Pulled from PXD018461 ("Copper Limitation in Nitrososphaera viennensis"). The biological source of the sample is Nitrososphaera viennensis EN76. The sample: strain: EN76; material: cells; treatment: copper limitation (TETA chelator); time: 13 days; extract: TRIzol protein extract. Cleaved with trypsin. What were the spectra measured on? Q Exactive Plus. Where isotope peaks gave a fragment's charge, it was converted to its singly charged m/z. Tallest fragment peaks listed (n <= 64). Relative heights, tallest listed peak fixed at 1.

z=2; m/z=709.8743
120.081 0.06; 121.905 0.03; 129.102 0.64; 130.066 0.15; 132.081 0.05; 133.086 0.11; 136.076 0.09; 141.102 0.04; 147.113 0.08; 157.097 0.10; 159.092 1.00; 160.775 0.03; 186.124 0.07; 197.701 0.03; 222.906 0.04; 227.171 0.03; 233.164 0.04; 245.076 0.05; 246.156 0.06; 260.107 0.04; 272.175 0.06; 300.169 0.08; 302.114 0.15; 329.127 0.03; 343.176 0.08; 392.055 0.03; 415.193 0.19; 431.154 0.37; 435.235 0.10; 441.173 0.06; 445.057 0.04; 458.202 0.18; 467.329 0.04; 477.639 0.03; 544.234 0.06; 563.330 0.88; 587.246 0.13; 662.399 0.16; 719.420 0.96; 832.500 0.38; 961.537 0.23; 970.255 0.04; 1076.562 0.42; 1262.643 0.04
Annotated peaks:
y1+ +K: 147.11
y4+ +PYR: 563.33
y5+ +V: 662.40
y6+ +G: 719.42
y7+ +I: 832.50
y8+ +E: 961.54
y9+ +D: 1076.56
y10+ +W: 1262.64
b1+ +(carb)-L: 157.10
b2+ +W: 343.18
b3+ +D: 458.20
b4+ +E: 587.25
a1+: 129.10
internal-DE: 245.08
internal-WD: 302.11
internal-WDE: 431.15
imm(Y): 136.08
imm(W): 159.09
Call: (carb)-LWDEIGVPYRK
Certainty: high, 90%
Mods: carbamylation on the N-terminus; Formula: C66H99N17O18; Monoisotopic mass: 1417.7354 Da; Precursor error: -1.0 ppm; Share of listed intensity explained: 79%; Bond coverage: 8 of 10; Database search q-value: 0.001; Source protein: Thiamine thiazole synthase (thi4, A0A060HED3); Location: 88-98; Order not shown by the fragments: P8-R10